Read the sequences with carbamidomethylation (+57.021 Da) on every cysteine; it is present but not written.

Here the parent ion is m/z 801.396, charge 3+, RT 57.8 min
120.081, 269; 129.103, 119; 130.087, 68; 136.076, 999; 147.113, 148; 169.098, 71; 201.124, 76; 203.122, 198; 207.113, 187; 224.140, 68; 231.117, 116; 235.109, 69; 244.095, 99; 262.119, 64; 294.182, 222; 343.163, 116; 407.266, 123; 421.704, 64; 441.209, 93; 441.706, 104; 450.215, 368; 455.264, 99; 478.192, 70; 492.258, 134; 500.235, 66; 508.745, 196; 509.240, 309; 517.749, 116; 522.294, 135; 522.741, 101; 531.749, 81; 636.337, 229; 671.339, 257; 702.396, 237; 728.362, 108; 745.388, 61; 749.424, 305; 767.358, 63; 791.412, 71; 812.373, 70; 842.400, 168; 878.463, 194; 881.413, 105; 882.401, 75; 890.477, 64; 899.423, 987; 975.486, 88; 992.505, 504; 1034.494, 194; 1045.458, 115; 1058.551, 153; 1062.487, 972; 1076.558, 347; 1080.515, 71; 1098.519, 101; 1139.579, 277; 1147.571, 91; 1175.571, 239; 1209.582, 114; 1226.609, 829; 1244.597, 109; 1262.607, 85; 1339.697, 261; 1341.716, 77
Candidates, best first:
#1 [Acetyl]-AKVDTDGNGYISFNELNDLFK, probable, 85%
Chemical formula: C107H160N26O37
Protein's organism: Homo sapiens
Order not shown by the fragments: A1-Y10
Peaks accounted for:
immonium F	120.081
y1-H2O	129.103
y1-NH3	130.087
immonium Y	136.076
y1	147.113
int IS	201.124
int SF-CO	207.113
b2-H2O	224.140
int SF	235.109
int NE	244.095
int FN	262.119
y2	294.182
int LND	343.163
y3	407.266
b9-H2O++	441.706
int SFNE	478.192
y4	522.294
y5	636.337
y6	749.424
y7	878.463
b9-H2O	882.401
y8-NH3	975.486
y8	992.505
b10-H2O	1045.458
y9	1139.579
y10-NH3	1209.582
y10	1226.609
y11	1339.697

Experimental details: Source organism: Homo sapiens. How were the ions fragmented? By HCD.